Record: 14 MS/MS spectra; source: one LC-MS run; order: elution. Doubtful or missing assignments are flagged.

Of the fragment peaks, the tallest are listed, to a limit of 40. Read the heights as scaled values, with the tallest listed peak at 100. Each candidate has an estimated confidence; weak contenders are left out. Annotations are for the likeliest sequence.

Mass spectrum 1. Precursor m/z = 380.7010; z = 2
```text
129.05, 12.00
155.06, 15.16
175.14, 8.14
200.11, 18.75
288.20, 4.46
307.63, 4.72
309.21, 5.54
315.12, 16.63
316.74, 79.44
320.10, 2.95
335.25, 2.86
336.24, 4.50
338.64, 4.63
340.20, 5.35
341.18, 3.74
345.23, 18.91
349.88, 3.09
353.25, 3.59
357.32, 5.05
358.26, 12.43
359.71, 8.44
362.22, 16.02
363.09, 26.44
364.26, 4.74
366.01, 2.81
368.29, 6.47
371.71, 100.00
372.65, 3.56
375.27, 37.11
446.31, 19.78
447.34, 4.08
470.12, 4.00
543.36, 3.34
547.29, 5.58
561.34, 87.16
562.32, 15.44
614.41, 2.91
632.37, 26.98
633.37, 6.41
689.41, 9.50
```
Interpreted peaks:
b2	129.05
y1	175.14
b3	200.11
y2	288.20
b4	315.12
y6(2+)	316.74
y7(2+)	345.23
y3-18	357.32
y3-17	358.26
b5-18	368.29
p-18(2+)	371.71
y3	375.27
y4	446.31
y4+i	447.34
y5-18	543.36
y5	561.34
y5+i	562.32
y6-18	614.41
y6	632.37
y6+i	633.37
y7	689.41
Match: AGAN(deam)ASIR, 0.99

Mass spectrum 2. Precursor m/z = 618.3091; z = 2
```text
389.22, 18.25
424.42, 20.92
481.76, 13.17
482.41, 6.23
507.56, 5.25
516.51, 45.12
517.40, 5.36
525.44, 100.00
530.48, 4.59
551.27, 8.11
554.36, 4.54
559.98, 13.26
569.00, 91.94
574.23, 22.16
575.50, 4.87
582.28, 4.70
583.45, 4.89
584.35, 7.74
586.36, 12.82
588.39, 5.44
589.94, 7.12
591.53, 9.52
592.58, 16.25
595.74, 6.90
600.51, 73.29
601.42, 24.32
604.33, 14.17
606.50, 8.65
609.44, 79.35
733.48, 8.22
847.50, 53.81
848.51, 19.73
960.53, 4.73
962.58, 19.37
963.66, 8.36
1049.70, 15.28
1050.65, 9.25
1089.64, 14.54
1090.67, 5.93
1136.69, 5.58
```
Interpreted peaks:
b4 or y3	389.22
y7(2+) or b8(2+)	424.42
y8(2+)	481.76
y9-18(2+)	516.51
y9(2+)	525.44
y10-18(2+)	559.98
y10(2+)	569.00
y5-18	586.36
y5	604.33
p-18(2+)	609.44
y6	733.48
y7	847.50
y7+i	848.51
b9	960.53
y8	962.58
y8+i	963.66
y9	1049.70
y9+i	1050.65
b10	1089.64
b10+i	1090.67
y10	1136.69
Match: VSSN(deam)NESKLEK, 0.70 / VSSNN(deam)ESKLEK, 0.30

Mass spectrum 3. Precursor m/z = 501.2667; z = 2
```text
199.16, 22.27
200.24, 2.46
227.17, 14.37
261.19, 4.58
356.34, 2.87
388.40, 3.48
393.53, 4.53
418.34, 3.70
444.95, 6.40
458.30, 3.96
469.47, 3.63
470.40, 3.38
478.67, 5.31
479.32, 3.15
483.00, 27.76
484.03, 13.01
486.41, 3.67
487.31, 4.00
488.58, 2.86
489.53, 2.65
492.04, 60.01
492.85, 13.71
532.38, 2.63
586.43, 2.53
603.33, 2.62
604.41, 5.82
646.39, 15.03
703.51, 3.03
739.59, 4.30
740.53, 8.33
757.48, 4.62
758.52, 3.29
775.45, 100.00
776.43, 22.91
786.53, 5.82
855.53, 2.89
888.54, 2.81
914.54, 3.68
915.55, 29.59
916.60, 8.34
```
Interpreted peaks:
a2	199.16
b2	227.17
b3	356.34
y7(2+)	388.40
y4	418.34
y8(2+)	444.95
p-18(2+)	492.04
y5	532.38
y6	646.39
y7-18	757.48
y7	775.45
y7+i	776.43
b8	855.53
y8	888.54
Match: LIENNN(deam)GVK, 0.90

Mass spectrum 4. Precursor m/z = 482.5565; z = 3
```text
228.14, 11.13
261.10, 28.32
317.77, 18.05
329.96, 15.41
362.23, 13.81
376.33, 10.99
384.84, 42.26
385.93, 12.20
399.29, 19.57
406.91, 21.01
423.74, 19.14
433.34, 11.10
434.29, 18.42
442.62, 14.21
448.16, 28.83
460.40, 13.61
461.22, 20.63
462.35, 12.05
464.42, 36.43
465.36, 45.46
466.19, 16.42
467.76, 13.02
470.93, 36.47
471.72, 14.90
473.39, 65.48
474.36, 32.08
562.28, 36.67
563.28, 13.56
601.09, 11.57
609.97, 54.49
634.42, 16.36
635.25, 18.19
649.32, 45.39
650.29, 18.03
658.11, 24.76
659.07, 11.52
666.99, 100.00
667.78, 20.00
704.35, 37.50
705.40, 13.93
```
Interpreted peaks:
b2	228.14
b5(2+)	317.77
b6(2+)	399.29
b7(2+)	442.62
y4	448.16
y8(2+)	464.42
y5	562.28
y5+i	563.28
y10(2+)	609.97
b5	634.42
y6	649.32
y11(2+)	666.99
Match: LNKYDYSNN(deam)GEK, 0.95

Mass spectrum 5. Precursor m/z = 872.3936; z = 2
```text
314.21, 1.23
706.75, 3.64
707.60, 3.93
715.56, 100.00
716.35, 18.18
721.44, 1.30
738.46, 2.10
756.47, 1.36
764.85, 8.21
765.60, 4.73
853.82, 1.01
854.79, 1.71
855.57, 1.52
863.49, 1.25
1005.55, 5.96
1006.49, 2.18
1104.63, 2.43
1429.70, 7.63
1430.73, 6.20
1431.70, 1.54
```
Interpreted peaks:
b3	314.21
y12(2+)	715.56
b7-17	721.44
b7	738.46
y13(2+)	764.85
y8	1005.55
y8+i	1006.49
y9	1104.63
y12	1429.70
y12+i	1430.73
Match: DVVPNNVEENNEQDK isolated at M+1, 0.85

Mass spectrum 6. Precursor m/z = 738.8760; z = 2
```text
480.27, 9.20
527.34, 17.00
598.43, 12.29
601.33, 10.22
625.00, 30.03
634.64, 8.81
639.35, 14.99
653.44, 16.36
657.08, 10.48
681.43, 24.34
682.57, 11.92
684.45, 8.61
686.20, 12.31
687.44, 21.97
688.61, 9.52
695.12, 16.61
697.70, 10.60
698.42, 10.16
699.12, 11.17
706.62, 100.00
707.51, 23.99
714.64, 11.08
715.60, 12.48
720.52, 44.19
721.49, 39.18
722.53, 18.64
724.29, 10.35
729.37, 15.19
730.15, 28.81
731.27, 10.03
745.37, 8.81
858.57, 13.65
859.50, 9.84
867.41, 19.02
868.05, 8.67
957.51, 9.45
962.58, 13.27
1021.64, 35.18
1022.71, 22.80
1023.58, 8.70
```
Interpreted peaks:
y5	527.34
y6	598.43
b5-17	601.33
y11(2+)	625.00
p-18(2+)	729.37
y7	745.37
y8	858.57
y9	1021.64
y9+i	1022.71
Match: LNNIYIM(ox)AHSGAR isolated at M+1, 0.99

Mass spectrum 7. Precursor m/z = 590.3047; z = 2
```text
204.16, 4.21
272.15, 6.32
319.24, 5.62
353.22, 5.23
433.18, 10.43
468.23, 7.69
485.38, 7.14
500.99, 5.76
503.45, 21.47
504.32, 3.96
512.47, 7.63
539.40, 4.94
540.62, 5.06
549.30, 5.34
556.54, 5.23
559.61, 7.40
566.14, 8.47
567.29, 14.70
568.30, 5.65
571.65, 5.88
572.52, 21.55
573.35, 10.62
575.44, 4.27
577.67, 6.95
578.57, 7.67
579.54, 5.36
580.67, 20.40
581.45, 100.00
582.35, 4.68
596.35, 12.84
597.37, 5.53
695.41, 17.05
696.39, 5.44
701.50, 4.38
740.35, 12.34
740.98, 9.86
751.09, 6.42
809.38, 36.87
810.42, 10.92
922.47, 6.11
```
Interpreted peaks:
y2	204.16
y3	319.24
b4-18	353.22
y4	433.18
b5-17	468.23
b5	485.38
y9-18(2+)	503.45
y9(2+)	512.47
b6-17	567.29
b6-17+i	568.30
p-18(2+)	581.45
y5	596.35
y5+i	597.37
y6	695.41
y6+i	696.39
y7	809.38
y7+i	810.42
y8	922.47
Match: VGTLNVYNN(deam)GK, 0.95

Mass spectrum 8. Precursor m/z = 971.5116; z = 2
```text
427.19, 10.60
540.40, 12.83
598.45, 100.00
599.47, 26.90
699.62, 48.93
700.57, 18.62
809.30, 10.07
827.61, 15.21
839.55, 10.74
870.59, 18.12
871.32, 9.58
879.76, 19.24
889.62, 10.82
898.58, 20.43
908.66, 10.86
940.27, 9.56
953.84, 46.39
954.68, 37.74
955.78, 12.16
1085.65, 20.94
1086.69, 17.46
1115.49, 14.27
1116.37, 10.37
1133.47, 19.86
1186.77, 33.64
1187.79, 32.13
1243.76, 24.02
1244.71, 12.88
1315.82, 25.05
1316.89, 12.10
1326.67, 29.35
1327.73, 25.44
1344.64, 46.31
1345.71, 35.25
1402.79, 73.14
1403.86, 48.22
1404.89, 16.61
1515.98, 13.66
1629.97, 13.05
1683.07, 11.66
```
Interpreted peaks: none
Match: not identified

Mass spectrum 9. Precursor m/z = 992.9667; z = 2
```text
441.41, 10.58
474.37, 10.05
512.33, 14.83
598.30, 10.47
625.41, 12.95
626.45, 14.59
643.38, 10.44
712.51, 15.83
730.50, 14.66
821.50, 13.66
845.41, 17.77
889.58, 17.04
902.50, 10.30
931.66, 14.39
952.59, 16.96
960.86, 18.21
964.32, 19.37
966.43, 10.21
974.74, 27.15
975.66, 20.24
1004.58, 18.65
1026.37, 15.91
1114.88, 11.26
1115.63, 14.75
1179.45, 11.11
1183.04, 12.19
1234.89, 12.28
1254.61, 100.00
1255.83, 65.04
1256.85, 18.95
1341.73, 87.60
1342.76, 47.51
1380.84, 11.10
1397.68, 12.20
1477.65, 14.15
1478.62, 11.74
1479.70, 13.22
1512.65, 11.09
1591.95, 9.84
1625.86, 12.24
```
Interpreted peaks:
b4-18	441.41
b5-18	512.33
b6-18	625.41
b6	643.38
b7-18	712.51
b7	730.50
y9	1026.37
y11	1254.61
y12	1341.73
y12+i	1342.76
Match: ETLDALSPMTTDNVEGYK isolated at M+1, 0.60

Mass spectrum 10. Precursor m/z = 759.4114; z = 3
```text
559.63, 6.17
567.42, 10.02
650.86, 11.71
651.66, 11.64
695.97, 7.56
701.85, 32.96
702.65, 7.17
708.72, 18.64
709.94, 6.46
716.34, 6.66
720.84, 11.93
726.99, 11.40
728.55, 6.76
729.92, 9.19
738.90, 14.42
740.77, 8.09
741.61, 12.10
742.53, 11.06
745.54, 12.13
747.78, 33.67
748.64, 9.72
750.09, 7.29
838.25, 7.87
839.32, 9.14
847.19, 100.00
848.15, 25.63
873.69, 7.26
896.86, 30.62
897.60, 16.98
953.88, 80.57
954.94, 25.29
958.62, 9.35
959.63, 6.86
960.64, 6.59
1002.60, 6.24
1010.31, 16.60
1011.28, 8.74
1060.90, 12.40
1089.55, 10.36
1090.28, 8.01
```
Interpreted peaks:
y12(2+)	650.86
y13(2+)	708.72
y15(2+)	847.19
y8	873.69
y16(2+)	896.86
y17(2+)	953.88
y9	1002.60
y18(2+)	1010.31
y19(2+)	1060.90
y20(2+)	1089.55
Match: VGTLNVYNN(deam)GKLENSIDLIAK, 0.85 / VGTLNVYN(deam)NGKLENSIDLIAK, 0.05

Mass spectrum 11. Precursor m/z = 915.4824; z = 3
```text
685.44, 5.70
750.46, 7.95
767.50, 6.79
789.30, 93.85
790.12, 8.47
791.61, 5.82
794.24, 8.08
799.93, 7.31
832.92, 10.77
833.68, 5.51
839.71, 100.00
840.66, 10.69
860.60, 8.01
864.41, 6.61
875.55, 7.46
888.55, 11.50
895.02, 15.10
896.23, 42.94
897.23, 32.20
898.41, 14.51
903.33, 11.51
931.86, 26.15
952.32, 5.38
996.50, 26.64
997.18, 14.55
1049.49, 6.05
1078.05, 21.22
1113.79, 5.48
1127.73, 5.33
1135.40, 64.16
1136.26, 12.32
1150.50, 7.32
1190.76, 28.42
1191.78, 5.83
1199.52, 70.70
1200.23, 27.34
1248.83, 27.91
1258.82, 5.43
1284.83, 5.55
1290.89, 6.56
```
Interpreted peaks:
y7	685.44
y15(2+) or b14(2+)	789.30
y22(3+)	799.93
y23(3+)	832.92
y16(2+)	839.71
y17(2+) or b16(2+)	896.23
y18(2+)	931.86
y19(2+)	996.50
b9-18	1049.49
y20(2+)	1078.05
y21(2+)	1135.40
b10-18	1150.50
y22(2+)	1199.52
y23(2+)	1248.83
Match: M(ox)TVQDM(diox)EAITPQALVNIRPVSAAIK, 0.40

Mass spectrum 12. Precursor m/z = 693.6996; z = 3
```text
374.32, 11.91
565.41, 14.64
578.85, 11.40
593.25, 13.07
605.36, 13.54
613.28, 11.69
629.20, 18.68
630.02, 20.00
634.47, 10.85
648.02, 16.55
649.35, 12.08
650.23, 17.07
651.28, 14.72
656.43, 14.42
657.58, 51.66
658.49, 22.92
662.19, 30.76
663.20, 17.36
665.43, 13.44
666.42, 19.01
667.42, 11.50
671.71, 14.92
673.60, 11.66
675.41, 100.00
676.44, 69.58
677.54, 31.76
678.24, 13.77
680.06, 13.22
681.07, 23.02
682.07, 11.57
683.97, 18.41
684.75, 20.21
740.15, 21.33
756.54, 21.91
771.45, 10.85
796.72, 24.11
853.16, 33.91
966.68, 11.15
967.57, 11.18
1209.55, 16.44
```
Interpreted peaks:
y3	374.32
b10(2+)	605.36
y6 or y12(2+)	657.58
b11(2+)	662.19
b13(2+)	740.15
y7	756.54
b14(2+)	796.72
b15(2+)	853.16
b10	1209.55
Match: M(ox)PVYEETIDDIVGILNIK isolated at M+1, 0.60

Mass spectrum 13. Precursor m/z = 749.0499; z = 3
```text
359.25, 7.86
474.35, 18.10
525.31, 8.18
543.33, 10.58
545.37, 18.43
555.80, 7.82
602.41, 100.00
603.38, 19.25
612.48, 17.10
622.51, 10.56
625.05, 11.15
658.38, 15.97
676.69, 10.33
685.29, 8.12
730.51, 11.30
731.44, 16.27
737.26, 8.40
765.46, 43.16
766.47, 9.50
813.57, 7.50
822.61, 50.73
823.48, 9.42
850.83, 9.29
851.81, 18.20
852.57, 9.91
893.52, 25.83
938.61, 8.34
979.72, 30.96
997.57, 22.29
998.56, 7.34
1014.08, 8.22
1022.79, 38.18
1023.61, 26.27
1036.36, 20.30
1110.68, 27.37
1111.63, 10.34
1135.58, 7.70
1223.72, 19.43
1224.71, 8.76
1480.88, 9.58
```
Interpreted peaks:
y3	359.25
y4	474.35
b6-18	525.31
b6	543.33
y5	545.37
b11(2+)	555.80
y6	602.41
y6+i	603.38
b12(2+)	612.48
y11(2+)	625.05
b7	658.38
y7	765.46
y7+i	766.47
b15-18(2+)	813.57
b15(2+)	822.61
b16(2+)	850.83
y15(2+)	851.81
y8	893.52
b19(2+)	979.72
b10	997.57
b10+i	998.56
y19-18(2+)	1014.08
y19(2+) or y9	1022.79
b20(2+)	1036.36
b11	1110.68
b11+i	1111.63
y10	1135.58
b12	1223.72
b12+i	1224.71
b14	1480.88
Match: SLGN(deam)GIDPLEIIEQYGADALR, 0.90

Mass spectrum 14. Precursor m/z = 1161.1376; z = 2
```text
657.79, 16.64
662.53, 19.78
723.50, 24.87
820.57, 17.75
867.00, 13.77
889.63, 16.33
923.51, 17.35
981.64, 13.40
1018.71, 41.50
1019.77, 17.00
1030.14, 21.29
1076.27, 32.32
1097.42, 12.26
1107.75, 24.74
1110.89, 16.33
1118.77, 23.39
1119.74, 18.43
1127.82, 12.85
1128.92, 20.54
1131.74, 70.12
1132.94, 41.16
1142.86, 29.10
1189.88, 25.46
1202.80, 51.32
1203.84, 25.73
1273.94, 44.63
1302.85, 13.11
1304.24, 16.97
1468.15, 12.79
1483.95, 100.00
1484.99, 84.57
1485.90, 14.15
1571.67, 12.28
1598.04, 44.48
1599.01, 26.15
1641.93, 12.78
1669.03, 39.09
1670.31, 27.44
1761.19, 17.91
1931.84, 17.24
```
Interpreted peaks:
y6	662.53
b6	723.50
b7-17	820.57
y8	889.63
y9	1018.71
y9+i	1019.77
b10	1118.77
b10+i	1119.74
y10	1131.74
b11	1189.88
y11	1202.80
y11+i	1203.84
y12	1273.94
b12	1302.85
y14	1483.95
y14+i	1484.99
y15	1598.04
y15+i	1599.01
b15-17	1641.93
y16	1669.03
Match: YVFEIANPIAAIENLTATTLR isolated at M+1, 0.99

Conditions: The sample comes from Clostridioides difficile 050-P50-2011. Recorded for this sample: material: cells (cytoplasmic proteome); genotype: wild type; treatment: high iron; dose: 15 µM iron; time: exponential growth phase; medium: Clostridium difficile minimal medium (CDMM). Peptides were produced with trypsin as the protease. Setup: LTQ Orbitrap Elite, CID. Fragment masses are of low resolution, good to about 0.5 m/z.